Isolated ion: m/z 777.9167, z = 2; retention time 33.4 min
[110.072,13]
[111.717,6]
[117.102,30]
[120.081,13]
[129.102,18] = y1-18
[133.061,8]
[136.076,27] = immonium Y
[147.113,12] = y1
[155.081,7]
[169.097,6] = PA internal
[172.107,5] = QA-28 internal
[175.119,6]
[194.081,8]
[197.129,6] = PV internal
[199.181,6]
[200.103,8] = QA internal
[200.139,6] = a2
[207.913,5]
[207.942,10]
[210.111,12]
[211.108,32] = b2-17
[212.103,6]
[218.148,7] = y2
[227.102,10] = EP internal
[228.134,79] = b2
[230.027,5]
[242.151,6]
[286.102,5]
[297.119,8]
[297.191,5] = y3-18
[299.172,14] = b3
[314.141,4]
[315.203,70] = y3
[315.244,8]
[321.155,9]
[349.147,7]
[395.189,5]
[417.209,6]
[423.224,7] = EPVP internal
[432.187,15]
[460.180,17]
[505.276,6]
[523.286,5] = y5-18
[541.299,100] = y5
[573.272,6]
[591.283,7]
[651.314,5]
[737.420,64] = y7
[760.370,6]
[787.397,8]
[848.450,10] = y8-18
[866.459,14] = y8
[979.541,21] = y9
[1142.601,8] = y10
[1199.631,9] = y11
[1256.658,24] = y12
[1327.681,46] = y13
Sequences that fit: {"VQAGGYLEPVPEPAK": "high"}
Mods: none; Chemical formula: C71H111N17O22; Theoretical neutral mass: 1553.8090 Da; Precursor mass error: +6.4 ppm; Explained intensity: 70%; Backbone bonds with an ion: 11 of 14

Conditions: Proteins were digested with trypsin. Instrument: Q Exactive (fragmentation by HCD).